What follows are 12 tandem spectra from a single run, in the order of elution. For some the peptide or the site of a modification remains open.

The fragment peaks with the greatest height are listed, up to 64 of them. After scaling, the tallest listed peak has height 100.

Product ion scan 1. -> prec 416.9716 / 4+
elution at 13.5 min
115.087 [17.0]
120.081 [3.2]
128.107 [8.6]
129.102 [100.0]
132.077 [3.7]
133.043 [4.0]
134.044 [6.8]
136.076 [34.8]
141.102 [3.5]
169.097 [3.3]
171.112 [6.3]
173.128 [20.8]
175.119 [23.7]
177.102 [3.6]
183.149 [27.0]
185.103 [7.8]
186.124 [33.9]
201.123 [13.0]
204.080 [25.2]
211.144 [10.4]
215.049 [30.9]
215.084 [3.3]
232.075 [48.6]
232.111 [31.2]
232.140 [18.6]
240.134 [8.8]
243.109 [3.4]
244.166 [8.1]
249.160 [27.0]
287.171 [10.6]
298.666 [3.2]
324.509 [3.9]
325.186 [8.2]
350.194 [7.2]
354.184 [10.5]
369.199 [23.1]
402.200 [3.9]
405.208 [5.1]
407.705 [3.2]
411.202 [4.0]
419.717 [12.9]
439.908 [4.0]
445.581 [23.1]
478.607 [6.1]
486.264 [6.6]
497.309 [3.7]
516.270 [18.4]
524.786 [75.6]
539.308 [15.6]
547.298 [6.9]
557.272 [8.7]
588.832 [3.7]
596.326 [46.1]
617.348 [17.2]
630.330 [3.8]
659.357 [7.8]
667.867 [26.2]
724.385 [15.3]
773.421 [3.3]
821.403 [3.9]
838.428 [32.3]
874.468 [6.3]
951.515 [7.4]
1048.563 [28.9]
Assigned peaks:
ion	m/z
y1 +R	175.119
y2 +G	232.140
y3 +H	369.199
y3 2+	185.103
y5 +GI	539.308
y6 +G	596.326
y6 2+	298.666
y7 +Q	724.385
y8 +N	838.428
y8 2+	419.717
y9 +I	951.515
y10 +P	1048.563
y10 2+	524.786
y10 3+	350.194
y11 2+ +K	588.832
y12 2+ +G	617.348
y13 2+ +T	667.867
y13 3+	445.581
y14 3+ +V	478.607
b2 +AC[+57.0215]	232.075
y7-NH3 2+	354.184
y8-NH3	821.403
y8-NH3 2+	411.202
y10-NH3 2+	516.270
y13-NH3 2+	659.357
a2	204.080
int(GI)	171.112
int(VT-CO)	173.128
int(PI-CO)	183.149
int(GK)	186.124
int(VT)	201.123
int(PI)	211.144
int(NQ)	243.109
int(TGK)	287.171
int(PIN)	325.186
immonium C(cam)	133.043
Peptide matches:
1. AC[+57.0215]VTGKPINQGGIHGR [0.99]

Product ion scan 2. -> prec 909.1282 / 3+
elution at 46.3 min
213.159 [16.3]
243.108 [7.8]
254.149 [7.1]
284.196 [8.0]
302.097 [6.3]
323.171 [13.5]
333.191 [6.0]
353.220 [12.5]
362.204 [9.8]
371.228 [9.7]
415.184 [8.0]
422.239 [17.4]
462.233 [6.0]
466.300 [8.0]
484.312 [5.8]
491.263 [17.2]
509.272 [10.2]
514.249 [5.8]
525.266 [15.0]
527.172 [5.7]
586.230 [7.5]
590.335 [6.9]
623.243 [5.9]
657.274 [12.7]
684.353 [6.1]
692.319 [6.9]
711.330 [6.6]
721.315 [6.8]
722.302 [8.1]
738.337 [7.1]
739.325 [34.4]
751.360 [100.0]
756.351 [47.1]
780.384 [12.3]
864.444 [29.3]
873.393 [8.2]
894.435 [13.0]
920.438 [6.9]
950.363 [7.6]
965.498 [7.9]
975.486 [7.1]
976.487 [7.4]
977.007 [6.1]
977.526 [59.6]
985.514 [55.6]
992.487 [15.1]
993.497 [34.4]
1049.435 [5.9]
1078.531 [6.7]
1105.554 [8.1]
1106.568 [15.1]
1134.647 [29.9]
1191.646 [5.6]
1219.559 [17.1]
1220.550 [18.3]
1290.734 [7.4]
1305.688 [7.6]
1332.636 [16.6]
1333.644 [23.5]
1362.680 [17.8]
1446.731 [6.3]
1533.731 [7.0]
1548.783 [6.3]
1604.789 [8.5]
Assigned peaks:
ion	m/z
y4	362.204
y5 +Y	525.266
y7 +PE	751.360
y8 +L	864.444
y9 +L	977.526
y13	1362.680
y15 +SV	1548.783
y19 2+	985.514
b2 +NQ	243.108
b6	657.274
b7 +V	756.351
b10 +PPQ	1078.531
y19-NH3 2+	977.007
b5-NH3	527.172
b7-H2O	738.337
b7-NH3	739.325
int(LV)	213.159
int(N[+0.9840]GE)	302.097
int(PPQ)	323.171
int(N[+0.9840]GEL)	415.184
int(VPPQ)	422.239
int(PPQVS)	509.272
Peptide matches:
1. NQN[+0.9840]GELVPPQVSVGDNVLLPEYGGTK [0.90]

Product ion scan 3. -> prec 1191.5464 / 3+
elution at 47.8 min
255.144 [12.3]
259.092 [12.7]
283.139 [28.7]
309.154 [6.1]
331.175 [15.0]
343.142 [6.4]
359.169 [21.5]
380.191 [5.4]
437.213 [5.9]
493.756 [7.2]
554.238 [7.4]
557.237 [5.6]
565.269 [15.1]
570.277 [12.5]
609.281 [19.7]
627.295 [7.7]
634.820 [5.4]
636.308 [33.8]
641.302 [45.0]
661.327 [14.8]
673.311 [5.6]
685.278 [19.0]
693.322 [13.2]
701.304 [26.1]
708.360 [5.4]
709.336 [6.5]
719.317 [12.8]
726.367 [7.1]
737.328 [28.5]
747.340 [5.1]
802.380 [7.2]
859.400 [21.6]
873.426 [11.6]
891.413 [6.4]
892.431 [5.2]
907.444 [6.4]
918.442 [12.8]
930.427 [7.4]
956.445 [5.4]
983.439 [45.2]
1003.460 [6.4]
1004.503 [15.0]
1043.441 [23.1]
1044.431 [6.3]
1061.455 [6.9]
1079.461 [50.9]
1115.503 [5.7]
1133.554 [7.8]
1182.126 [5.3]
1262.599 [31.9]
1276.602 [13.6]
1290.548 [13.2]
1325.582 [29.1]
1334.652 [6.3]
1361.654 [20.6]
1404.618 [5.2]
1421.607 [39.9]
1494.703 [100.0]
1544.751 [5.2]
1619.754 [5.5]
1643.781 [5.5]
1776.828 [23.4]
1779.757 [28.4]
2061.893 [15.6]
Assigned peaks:
ion	m/z
y7	802.380
y8 +G	859.400
y9 +A	930.427
y12 +GGA	1115.503
y16	1494.703
b7	737.328
b9 +PG	891.413
b11 +GM	1079.461
b14 +PGG	1290.548
b15 +M	1421.607
b19	1779.757
b7-H2O	719.317
b11-H2O	1061.455
a7	709.336
int(PNA)	283.139
int(PPN)	309.154
int(GGMP)	343.142
int(PGGF)	359.169
int(APPN)	380.191
int(PPNAG)	437.213
int(PTIEE)	570.277
Peptide matches:
1. LYQSGGMPGGMPGGMPGGFP[+15.9949]GGAPPNAGGAAGPTIEEVD via the M+1 peak [0.55]
2. LYQSGGMPGGMPGGMP[+15.9949]GGFPGGAPPNAGGAAGPTIEEVD via the M+1 peak [0.25]
The peaks do not settle the modification site.

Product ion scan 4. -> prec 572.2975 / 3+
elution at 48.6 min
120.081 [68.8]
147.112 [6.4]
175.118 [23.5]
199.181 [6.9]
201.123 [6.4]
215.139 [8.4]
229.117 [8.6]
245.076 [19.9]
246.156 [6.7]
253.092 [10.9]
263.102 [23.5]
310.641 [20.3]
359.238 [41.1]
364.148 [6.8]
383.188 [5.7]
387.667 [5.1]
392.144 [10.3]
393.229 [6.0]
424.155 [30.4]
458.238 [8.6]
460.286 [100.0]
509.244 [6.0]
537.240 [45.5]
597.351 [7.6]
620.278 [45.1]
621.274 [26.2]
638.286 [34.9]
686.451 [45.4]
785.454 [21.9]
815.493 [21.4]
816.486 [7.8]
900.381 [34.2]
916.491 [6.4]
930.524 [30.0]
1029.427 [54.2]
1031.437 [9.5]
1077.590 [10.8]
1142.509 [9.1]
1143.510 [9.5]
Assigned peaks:
ion	m/z
y1 +R	175.118
y2 +A	246.156
y3 +I	359.238
y4 +T	460.286
y6 +IL	686.451
y7 +E	815.493
y8 +D	930.524
y9 +F	1077.590
b2 +HN[+0.9840]	253.092
b4 +GN	424.155
b5 +L	537.240
b6 +T	638.286
b8 +FD	900.381
b9 +E	1029.427
b10 +I	1142.509
b6-H2O	620.278
b6-H2O 2+	310.641
a5	509.244
int(LT)	215.139
int(DE)	245.076
int(FD)	263.102
int(TFD)	364.148
int(FDE)	392.144
immonium F	120.081
b10 iso1	1143.510
Peptide matches:
1. HN[+0.9840]GNLTFDEILTIAR [0.95]

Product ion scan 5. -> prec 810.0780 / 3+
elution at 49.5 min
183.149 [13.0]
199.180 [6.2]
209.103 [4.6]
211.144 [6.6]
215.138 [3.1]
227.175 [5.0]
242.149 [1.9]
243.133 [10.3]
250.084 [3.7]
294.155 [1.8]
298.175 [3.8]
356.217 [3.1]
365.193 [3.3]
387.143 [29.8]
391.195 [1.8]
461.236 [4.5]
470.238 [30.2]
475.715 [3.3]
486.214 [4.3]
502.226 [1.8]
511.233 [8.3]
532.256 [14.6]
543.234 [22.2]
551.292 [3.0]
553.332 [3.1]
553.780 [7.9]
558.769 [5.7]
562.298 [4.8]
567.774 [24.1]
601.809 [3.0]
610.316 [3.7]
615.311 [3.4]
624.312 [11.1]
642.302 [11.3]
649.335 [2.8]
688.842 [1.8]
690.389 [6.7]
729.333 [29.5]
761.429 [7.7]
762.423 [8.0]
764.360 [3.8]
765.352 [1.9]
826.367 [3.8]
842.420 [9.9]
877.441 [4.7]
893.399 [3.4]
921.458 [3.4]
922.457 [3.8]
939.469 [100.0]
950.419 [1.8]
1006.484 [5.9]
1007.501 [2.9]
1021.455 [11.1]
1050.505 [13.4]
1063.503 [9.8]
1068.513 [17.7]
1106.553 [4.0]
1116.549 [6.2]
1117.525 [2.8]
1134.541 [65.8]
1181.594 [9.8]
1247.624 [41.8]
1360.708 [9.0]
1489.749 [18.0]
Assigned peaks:
ion	m/z
y2 +AC[+57.0215]	250.084
y3 +H	387.143
y4 +V	486.214
y5 +G	543.234
y6 +V	642.302
y7 +S	729.333
y8 +L	842.420
y9 +P	939.469
y9 2+	470.238
y10 +E	1068.513
y11 +L	1181.594
b2 +LP	211.144
b5 +DHV	562.298
b6 +S	649.335
b8 +LD	877.441
b9 +E	1006.484
b10 +G	1063.503
b10 2+	532.256
b11 +A	1134.541
b11 2+	567.774
b12 +L	1247.624
b12 2+	624.312
b13 +L	1360.708
b14 +E	1489.749
y9-H2O	921.458
y9-H2O 2+	461.236
y10-H2O	1050.505
b11-H2O 2+	558.769
b12-H2O 2+	615.311
a2	183.149
a3	298.175
a11	1106.553
int(LL-CO)	199.180
int(HA)	209.103
int(LE-CO)	215.138
int(LL)	227.175
int(GAL)	242.149
int(LE)	243.133
int(GVH)	294.155
int(LLE)	356.217
int(GVHA)	365.193
int(PLSVGV)	553.332
y9-H2O iso1	922.457
Peptide matches:
1. LPDHVSLDEGALLEPLSVGVHAC[+57.0215] [0.99]

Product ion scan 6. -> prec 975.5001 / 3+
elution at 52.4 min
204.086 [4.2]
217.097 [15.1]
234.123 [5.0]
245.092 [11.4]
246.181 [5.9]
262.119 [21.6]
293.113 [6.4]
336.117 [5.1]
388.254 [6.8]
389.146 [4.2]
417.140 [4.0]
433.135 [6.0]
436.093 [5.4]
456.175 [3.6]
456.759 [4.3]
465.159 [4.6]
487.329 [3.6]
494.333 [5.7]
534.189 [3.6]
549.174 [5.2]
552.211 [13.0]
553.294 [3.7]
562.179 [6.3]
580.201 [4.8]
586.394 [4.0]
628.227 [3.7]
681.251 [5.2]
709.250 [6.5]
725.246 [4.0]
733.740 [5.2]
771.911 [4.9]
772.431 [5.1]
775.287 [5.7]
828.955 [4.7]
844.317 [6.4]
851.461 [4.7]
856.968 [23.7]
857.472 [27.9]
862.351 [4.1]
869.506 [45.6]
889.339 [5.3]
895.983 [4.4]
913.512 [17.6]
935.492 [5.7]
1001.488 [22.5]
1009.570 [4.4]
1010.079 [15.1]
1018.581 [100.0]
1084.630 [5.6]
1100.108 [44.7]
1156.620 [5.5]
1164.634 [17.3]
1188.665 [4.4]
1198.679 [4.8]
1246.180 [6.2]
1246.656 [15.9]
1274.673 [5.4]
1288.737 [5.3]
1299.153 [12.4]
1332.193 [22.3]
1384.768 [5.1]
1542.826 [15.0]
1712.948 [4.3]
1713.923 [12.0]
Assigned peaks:
ion	m/z
y2 +VK	246.181
y4 +AA	388.254
y5 +V	487.329
y6 +V	586.394
y9 +PGE	869.506
y11 +SK	1084.630
y12 +N	1198.679
y13 +W	1384.768
y15 +GT	1542.826
y15 2+	771.911
y17 +GL	1712.948
y17 2+	856.968
y18 2+ +L	913.512
y20 2+ +PI	1018.581
y21 2+ +Y	1100.108
y22 2+ +E	1164.634
y23 2+ +Y	1246.180
y24 2+ +G	1274.673
y25 2+ +N[+0.9840]	1332.193
b2 +FN	262.119
b7	889.339
y20-H2O 2+	1009.570
y20-NH3 2+	1010.079
b2-NH3	245.092
b4-NH3	417.140
b5-NH3	580.201
b6-NH3	709.250
a2	234.123
int(YE)	293.113
int(N[+0.9840]GY)	336.117
int(YEY)	456.175
int(N[+0.9840]GYE)	465.159
int(PILGL)	494.333
int(PGEVVA)	553.294
y17 2+ iso1	857.472
Peptide matches:
1. FNN[+0.9840]GYEYPILGLGTWNSKPGEVVAAVK [0.90]

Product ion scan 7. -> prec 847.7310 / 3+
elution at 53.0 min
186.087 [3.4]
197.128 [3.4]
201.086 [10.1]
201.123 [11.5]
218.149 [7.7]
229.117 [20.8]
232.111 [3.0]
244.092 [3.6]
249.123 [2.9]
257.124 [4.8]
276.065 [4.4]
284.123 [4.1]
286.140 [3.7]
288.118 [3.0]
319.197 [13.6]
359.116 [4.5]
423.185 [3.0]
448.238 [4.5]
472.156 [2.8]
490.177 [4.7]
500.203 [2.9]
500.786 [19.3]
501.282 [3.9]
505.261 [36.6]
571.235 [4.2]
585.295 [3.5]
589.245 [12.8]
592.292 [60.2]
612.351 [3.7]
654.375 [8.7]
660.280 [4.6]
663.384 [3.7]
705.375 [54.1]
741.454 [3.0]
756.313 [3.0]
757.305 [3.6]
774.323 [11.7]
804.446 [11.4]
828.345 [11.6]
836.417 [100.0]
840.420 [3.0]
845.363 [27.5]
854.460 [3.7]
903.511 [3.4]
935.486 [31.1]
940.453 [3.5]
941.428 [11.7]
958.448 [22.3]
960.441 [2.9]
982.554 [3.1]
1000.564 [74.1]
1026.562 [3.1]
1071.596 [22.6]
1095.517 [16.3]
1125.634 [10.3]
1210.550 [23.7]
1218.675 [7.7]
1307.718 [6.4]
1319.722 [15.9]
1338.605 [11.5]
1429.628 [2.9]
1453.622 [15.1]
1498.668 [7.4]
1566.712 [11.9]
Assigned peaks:
ion	m/z
y2 +AK	218.149
y3 +T	319.197
y4 +E	448.238
y5 +G	505.261
y6 +S	592.292
y7 +L	705.375
b2 +AE	201.086
b3 +S	288.118
b5 +SD	490.177
b6 +V	589.245
b7 +A	660.280
b8 +N	774.323
b9 +A	845.363
b10 +I	958.448
b15	1429.628
y2-NH3	201.123
b6-H2O	571.235
b8-H2O	756.313
b8-NH3	757.305
b10-NH3	941.428
int(DGA)	244.092
int(ANA)	257.124
int(DVA)	286.140
int(DGAD)	359.116
Peptide matches:
1. AESSDVANAILDGADC[+57.0215]VM[+15.9949]LSGETAK via the M+1 peak [0.85]

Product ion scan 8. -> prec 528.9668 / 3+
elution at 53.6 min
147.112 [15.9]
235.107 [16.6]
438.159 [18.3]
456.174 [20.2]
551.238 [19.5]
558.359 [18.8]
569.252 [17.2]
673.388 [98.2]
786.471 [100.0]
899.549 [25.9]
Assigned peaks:
ion	m/z
y1 +K	147.112
y5	558.359
y6 +D	673.388
y7 +L	786.471
y8 +L	899.549
b4-H2O	456.174
b5-H2O	569.252
Peptide matches:
1. ENETLVLLDNLAIK [0.90]

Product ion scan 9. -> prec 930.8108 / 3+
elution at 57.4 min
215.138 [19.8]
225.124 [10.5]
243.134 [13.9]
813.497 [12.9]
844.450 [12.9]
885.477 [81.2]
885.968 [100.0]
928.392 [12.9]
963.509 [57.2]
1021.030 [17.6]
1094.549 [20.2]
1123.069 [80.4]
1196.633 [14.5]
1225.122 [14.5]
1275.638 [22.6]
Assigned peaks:
ion	m/z
y7	813.497
y15 2+	885.477
y17 2+ +GV	963.509
y18 2+ +N[+0.9840]	1021.030
y19 2+ +F	1094.549
y20 2+ +G	1123.069
y22 2+ +GF	1225.122
b2 +EI	243.134
b2-H2O	225.124
a2	215.138
Peptide matches:
1. EIVGFGFN[+0.9840]GVPNYVDRPDFPLPAIR [0.90]

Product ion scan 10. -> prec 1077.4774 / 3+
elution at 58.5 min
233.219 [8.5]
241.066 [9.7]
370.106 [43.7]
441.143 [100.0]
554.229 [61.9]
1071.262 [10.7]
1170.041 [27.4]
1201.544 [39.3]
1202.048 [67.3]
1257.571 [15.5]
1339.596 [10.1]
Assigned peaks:
ion	m/z
y21 2+	1201.544
b2 +C[+39.9949]P	241.066
b3 +E	370.106
b4 +A	441.143
b5 +L	554.229
y21 2+ iso1	1202.048
Peptide matches:
1. C[+39.9949]PEALFQPSFLGMEAC[+57.0215]GIHETTYNSIM[+15.9949]K [0.20]
2. C[+39.9949]PEALFQPSFLGM[+15.9949]EAC[+57.0215]GIHETTYNSIMK [0.20]
The peaks do not settle the modification site.

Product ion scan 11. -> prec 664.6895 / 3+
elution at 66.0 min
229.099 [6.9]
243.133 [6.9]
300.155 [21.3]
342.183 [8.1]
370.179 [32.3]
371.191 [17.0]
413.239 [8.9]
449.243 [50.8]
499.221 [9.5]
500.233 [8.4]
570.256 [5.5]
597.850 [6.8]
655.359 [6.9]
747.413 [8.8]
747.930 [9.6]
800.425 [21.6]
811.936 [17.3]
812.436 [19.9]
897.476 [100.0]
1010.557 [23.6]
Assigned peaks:
ion	m/z
y7	800.425
y8 +P	897.476
y8 2+	449.243
y9 +L	1010.557
y11 2+ +AI	597.850
y12 2+ +D	655.359
y14 2+ +AL	747.413
y15 2+ +E	811.936
b3 +C[+39.9949]LI	370.179
b4 +E	499.221
b5 +A	570.256
y5-NH3 2+	300.155
a2	229.099
a3	342.183
int(IE)	243.133
int(ALDA)	371.191
int(LDAI)	413.239
y15 2+ iso1	812.436
Peptide matches:
1. C[+39.9949]LIEALDAILPPSRPTDK [0.40]

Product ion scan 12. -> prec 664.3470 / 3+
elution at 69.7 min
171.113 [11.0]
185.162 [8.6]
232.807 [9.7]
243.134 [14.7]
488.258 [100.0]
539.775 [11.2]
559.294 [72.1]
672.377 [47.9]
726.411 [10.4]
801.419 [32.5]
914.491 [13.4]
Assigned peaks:
ion	m/z
y5	488.258
y6 +A	559.294
y7 +L	672.377
y8 +E	801.419
b2 +AV	171.113
int(LE)	243.134
Peptide matches:
1. AVMEYLAAEVLELAGNAAR [0.90]

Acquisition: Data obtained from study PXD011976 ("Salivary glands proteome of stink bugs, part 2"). Organism of origin: Nezara viridula. Conditions of this sample: material: salivary glands; sex and stage: mature female; extract: soluble protein extract, trypsin digest. The peptides result from digestion with trypsin. The mass spectrometer used for acquisition was Q Exactive Plus.